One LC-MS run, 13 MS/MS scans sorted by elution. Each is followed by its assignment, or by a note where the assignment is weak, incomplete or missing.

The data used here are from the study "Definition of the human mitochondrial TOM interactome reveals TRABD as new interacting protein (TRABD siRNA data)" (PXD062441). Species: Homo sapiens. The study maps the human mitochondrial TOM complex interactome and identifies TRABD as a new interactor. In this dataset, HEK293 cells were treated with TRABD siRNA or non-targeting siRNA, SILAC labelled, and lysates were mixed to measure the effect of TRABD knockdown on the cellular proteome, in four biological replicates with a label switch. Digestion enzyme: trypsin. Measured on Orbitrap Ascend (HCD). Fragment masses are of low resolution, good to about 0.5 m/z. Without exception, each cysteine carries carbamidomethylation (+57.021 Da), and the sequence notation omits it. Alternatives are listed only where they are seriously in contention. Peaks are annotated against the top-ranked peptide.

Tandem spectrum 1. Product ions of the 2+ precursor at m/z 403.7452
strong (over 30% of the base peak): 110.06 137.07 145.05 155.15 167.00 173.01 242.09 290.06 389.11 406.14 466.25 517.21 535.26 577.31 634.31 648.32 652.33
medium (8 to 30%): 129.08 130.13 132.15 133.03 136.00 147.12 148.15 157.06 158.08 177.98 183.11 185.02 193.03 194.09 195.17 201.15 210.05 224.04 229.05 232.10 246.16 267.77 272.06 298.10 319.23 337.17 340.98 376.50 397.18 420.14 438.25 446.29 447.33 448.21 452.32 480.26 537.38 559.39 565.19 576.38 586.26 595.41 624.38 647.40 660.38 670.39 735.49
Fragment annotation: y1 +K(+8.01) 155.15; y2 +S 242.09; b2 +R(+10.01)G 224.04; b3 +L 337.17; b4 +E 466.25; b6 +VS 652.33; y1-H2O 137.07; b3-H2O 319.23; b4-H2O 448.21; b6-H2O 634.31
ID: R(+10.01)GLEVSK(+8.01), probability 99%
Precursor error: -2.3 ppm
Matched intensity: 26%
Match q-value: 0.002
Protein: Coronin-1B (CORO1B, Q9BR76)

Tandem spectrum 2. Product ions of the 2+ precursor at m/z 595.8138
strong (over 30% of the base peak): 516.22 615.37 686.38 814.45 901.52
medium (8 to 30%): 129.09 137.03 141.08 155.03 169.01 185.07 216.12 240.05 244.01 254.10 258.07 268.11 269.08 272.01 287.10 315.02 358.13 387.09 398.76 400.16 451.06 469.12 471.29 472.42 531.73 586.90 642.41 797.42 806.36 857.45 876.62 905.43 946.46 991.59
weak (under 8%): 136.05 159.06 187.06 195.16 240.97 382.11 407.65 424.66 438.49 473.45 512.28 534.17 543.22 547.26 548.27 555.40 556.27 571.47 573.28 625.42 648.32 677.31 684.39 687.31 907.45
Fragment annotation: y1 +K(+8.01) 155.03; y4 +VEE 512.28; y5 +K(+8.01) 648.32; y7 +VE 876.62; y8 +D 991.59; y9²⁺ +A 531.73; b2 +GA 129.09; b4 +AD 315.02; b6 +VE 543.22; b9 +K(+8.01)VE 907.45; y1-H2O 137.03; a4 287.10; precursor-H2O²⁺ 586.90
ID: GAADVEK(+8.01)VEEK(+8.01), probability 65%

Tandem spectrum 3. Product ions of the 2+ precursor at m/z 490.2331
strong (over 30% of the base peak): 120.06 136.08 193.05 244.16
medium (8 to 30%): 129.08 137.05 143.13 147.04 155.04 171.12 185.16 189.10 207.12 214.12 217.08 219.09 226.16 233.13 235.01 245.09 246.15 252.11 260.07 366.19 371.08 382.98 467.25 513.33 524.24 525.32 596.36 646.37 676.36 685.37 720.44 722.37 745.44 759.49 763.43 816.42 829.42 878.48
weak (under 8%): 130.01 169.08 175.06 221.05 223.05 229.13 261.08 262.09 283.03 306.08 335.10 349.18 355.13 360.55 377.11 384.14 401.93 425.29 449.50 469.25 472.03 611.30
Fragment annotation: y1 +K(+8.01) 155.04; y2 +P 252.11; y3 +N 366.19; y4 +F 513.33; y5 +Y 676.36; y6 +S 763.43; y7 +D 878.48; b2 +TD 217.08; b4 +SY 467.25; y3-NH3 349.18; a2 189.10; F immonium 120.06; Y immonium 136.08
ID: TDSYFNPK(+8.01), probability 99%
Precursor error: -2.2 ppm
Matched intensity: 32%
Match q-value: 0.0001
Protein: tRNA (guanine(27)-N(2))-dimethyltransferase (TRMT1L, Q7Z2T5)

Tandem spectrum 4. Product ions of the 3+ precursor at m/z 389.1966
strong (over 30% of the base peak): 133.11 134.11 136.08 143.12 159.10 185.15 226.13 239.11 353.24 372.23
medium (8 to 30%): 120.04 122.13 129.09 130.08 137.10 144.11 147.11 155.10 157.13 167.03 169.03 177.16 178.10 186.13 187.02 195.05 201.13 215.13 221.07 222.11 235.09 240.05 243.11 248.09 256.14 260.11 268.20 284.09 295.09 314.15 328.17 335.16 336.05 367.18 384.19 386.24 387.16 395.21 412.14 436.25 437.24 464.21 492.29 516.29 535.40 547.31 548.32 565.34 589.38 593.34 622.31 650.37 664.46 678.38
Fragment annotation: y1 +R(+10.01) 185.15; y2 +A 256.14; y3 +P 353.24; y4 +Y 516.29; b2 +TH 239.11; b5 +PQW 650.37; b2-H2O 221.07; b4 or y7²⁺ 464.21; Y immonium 136.08; W immonium 159.10
ID: THPQWYPAR(+10.01), probability 99%
Precursor error: -2.1 ppm
Matched intensity: 30%
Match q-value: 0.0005
Protein: Very-long-chain enoyl-CoA reductase (TECR, Q9NZ01)

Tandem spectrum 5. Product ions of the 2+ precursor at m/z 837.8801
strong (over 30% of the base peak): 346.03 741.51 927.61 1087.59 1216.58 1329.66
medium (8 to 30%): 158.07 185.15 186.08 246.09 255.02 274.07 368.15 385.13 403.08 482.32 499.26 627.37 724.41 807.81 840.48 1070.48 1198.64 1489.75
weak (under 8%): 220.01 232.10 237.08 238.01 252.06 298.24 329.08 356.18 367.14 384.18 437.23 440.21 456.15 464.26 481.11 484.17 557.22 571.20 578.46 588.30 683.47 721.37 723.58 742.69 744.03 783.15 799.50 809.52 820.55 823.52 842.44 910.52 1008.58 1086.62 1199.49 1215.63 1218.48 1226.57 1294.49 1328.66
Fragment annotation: y1 +R(+10.01) 185.15; y2 +I 298.24; y3 +S 385.13; y4 +N 499.26; y5 +Q 627.37; y6 +N 741.51; y7 +V 840.48; y8 +S 927.61; y8²⁺ 464.26; y9 +C 1087.59; y10 +E 1216.58; y11 +I 1329.66; y12 +C 1489.75; b2 +NA 186.08; b3 +C 346.03; b5 +IE 588.30; y3-NH3 368.15; y4-NH3 482.32; y6-NH3 724.41; y7-NH3 823.52; y8-NH3 910.52; y9-NH3 1070.48; y10-H2O 1198.64; b3-NH3 329.08; b5-NH3 571.20; a2 158.07; y6 M+1 742.69
ID: NACIECSVNQNSIR(+10.01), probability 99%
Precursor error: -1.9 ppm
Matched intensity: 70%
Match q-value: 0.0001
Protein: Ataxin-10 (ATXN10, Q9UBB4)

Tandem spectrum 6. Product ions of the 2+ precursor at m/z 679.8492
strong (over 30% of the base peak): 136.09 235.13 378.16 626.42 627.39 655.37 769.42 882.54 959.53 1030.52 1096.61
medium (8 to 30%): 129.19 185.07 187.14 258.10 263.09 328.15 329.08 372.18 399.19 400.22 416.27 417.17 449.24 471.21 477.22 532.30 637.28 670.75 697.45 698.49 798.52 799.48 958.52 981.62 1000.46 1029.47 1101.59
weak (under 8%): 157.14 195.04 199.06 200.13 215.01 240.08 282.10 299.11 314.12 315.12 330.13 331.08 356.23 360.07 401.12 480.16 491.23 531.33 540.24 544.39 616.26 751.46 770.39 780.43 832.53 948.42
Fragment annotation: y1 +R(+10.01) 185.07; y4 +GTQ 471.21; y6 +PS 655.37; y6²⁺ 328.15; y7 +N 769.42; y8 +L 882.54; y9 +V 981.62; y9²⁺ 491.23; y10 +D 1096.61; b2 +YV 263.09; b3 +D 378.16; b4 +V 477.22; y6-H2O 637.28; y7-H2O 751.46; b3-H2O 360.07; b10-NH3 1029.47; a2 235.13; a4 449.24; precursor-H2O²⁺ 670.75; y7 M+1 770.39
ID: YVDVLNPSGTQR(+10.01), probability 99%
Precursor error: -2.0 ppm
Matched intensity: 50%
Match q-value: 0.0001
Protein: Protein transport protein Sec16A (SEC16A, O15027)

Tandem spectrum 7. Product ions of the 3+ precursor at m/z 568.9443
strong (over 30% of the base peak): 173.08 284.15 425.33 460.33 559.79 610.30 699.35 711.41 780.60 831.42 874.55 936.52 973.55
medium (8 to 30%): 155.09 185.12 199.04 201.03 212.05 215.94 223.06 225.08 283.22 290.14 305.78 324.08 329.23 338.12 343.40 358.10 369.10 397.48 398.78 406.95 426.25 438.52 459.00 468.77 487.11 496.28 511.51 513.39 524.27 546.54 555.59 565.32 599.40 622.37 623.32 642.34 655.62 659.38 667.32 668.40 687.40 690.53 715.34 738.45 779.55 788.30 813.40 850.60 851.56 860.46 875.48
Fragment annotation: y1 +R(+10.01) 185.12; y2 +V 284.15; y4 +ND 513.39; y5 +P 610.30; y5²⁺ 305.78; y6 +T 711.41; y7 +Y 874.55; y8 +V 973.55; y10²⁺ +SH 599.40; y12²⁺ +SL 699.35; b8 831.42; y4-NH3 496.28; b3-H2O 290.14; b8-H2O 813.40; y7 M+1 875.48
ID: GSYSLSHVYTPNDVR(+10.01), probability 99%
Precursor error: -1.9 ppm
Matched intensity: 37%
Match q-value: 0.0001
Protein: Beta-hexosaminidase subunit beta (HEXB, P07686)

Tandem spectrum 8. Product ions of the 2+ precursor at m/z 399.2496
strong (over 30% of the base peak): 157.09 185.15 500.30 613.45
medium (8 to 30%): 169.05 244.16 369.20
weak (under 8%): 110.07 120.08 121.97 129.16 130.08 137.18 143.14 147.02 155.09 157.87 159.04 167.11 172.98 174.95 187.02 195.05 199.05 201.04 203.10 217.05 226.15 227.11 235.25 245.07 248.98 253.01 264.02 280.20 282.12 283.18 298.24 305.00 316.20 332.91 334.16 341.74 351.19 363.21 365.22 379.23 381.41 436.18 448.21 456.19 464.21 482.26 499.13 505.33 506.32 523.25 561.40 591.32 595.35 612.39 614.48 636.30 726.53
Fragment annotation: y3 +ALR(+10.01) 369.20; y4 +M 500.30; y5 +L 613.45; a2 157.09; y1 or b2 185.15; y5 M+1 614.48
ID: AILMALR(+10.01), probability 99%
Precursor error: -2.8 ppm
Matched intensity: 58%
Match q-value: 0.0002
Protein: Periodic tryptophan protein 2 homolog (PWP2, Q15269)

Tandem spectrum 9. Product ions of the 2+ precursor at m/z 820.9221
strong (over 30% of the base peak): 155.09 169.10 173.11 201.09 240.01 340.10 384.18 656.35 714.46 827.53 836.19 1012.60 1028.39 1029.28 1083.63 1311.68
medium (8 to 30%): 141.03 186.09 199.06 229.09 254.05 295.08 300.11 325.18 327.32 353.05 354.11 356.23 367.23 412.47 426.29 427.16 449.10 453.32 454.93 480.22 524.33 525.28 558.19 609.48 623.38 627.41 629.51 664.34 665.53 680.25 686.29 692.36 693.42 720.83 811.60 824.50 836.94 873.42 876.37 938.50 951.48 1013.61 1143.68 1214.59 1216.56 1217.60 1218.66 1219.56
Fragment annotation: y1 +K(+8.01) 155.09; y3 +AT 327.32; y4 +V 426.29; y6 +NS 627.41; y7 +S 714.46; y8 +L 827.53; y10 +GQ 1012.60; y11 +A 1083.63; y12 +M 1214.59; y13 +P 1311.68; y13²⁺ 656.35; y14²⁺ +E 720.83; b2 +SL 201.09; b4 +EP 427.16; b5 +M 558.19; b7 +AG 686.29; y6-H2O 609.48; y9-NH3 938.50; a2 173.11; y10 M+1 1013.61
ID: SLEPMAGQLSNSVATK(+8.01), probability 99%
Precursor error: -2.1 ppm
Matched intensity: 40%
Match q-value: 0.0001
Protein: Enhancer of mRNA-decapping protein 4 (EDC4, Q6P2E9)

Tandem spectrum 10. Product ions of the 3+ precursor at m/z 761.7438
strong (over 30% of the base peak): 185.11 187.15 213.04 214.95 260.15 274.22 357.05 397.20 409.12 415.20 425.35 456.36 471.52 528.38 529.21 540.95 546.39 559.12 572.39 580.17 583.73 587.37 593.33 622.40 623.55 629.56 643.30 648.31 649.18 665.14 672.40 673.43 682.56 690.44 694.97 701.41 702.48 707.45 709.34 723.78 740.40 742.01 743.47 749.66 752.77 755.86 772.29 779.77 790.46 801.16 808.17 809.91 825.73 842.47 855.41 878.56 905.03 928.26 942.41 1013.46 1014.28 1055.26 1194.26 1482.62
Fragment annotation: y1 +R(+10.01) 185.11; y3 +AT 357.05; y4 +V 456.36; y5 +H 593.33; y6 +F 740.40; y7 +D 855.41; y8 +S 942.41; y9 +I 1055.26; y13 1482.62; y13²⁺ 742.01; y14²⁺ +K(+8.01) 809.91; y15²⁺ +H 878.56; y18³⁺ +SLL 690.44; b2 +DV 214.95; b4 +SL 415.20; b14²⁺ 772.29; a2 187.15; a3 274.22; b5 or y9²⁺ 528.38; y11²⁺ or b17³⁺ 643.30; precursor-H2O³⁺ 755.86
ID: DVSLLHK(+8.01)PTTQISDFHVATR(+10.01), probability 99%
Precursor error: -1.8 ppm
Matched intensity: 39%
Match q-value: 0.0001
Protein: Beta-galactosidase (lacZ, P00722)

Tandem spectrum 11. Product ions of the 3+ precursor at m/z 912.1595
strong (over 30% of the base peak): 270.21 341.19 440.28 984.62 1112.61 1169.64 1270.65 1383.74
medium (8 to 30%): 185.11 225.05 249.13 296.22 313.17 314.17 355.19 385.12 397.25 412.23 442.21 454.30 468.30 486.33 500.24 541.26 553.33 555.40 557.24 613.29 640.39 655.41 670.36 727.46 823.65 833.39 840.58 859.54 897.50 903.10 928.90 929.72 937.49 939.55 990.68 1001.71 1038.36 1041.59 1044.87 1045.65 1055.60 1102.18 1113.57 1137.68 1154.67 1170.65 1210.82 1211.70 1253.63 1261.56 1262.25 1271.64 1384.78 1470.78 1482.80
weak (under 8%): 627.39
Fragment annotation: y8 640.39; y11 +SVI 939.55; y17²⁺ 823.65; y19²⁺ +EV 937.49; y21²⁺ +SE 1045.65; y22²⁺ +L 1102.18; y23²⁺ +A 1137.68; y25²⁺ +TF 1261.56; b9 990.68; b22²⁺ 1154.67; y2-NH3 225.05; b3-H2O 296.22; b6-H2O 627.39; a2 185.11
ID: VLTFALSEEVR(+10.01)PQDTVSVIGGVAGGSK(+8.01), probability 99%
Precursor error: -3.7 ppm
Matched intensity: 18%
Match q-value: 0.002
Protein: Puromycin-sensitive aminopeptidase (NPEPPS, P55786)

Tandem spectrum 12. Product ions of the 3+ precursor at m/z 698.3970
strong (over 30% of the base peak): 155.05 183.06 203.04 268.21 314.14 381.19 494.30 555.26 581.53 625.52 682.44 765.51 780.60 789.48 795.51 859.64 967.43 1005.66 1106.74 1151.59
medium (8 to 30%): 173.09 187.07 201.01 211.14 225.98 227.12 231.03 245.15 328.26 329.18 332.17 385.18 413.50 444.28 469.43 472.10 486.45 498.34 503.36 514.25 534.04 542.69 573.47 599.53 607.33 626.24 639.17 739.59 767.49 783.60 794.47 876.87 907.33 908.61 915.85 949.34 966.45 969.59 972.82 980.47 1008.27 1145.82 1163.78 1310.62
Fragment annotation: y1 +K(+8.01) 155.05; y3 +PE 381.19; y4 +L 494.30; y5 +S 581.53; y6 +T 682.44; y7 +L 795.51; y8 +L 908.61; y9 +P 1005.66; y9²⁺ 503.36; y10 +T 1106.74; y11 +G 1163.78; y15²⁺ 789.48; b2 +VM 231.03; b3 +T 332.17; b8 783.60; y11-H2O²⁺ 573.47; b5-H2O 498.34; b8-H2O 765.51; b10-H2O 969.59; a2 203.04
ID: VMTIAPGLFGTPLLTSLPEK(+8.01), probability 99%
Precursor error: -2.0 ppm
Matched intensity: 45%
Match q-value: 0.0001
Protein: 3-hydroxyacyl-CoA dehydrogenase type-2 (HSD17B10, Q99714)

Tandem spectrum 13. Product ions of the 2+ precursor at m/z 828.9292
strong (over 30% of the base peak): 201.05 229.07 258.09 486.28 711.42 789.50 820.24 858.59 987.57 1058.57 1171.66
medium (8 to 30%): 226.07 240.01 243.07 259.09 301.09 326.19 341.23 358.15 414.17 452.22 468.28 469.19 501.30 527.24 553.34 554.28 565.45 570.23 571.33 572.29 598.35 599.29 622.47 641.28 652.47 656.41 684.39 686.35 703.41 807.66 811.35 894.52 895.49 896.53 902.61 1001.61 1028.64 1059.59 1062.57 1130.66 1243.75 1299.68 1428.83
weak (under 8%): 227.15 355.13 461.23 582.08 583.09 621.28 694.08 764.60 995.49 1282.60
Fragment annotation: y3 +SVK(+8.01) 341.23; y5 +EQ 598.35; y6 +L 711.42; y7 +F 858.59; y8 +E 987.57; y9 +A 1058.57; y10 +I 1171.66; y11 +Q 1299.68; y12 +E 1428.83; b2 +DI 229.07; b3 +E 358.15; b4 +Q 486.28; b5 +I 599.29; b9 1059.59; y4-NH3 452.22; y11-NH3 1282.60; b4-H2O 468.28; b4-NH3 469.19; b6-H2O 652.47; a2 201.05; a5 571.33; precursor-H2O²⁺ 820.24
ID: DIEQIAEFLEQSVK(+8.01), probability 99%
Precursor error: -3.6 ppm
Matched intensity: 54%
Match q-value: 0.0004
Protein: DNA ligase 1 (LIG1, P18858)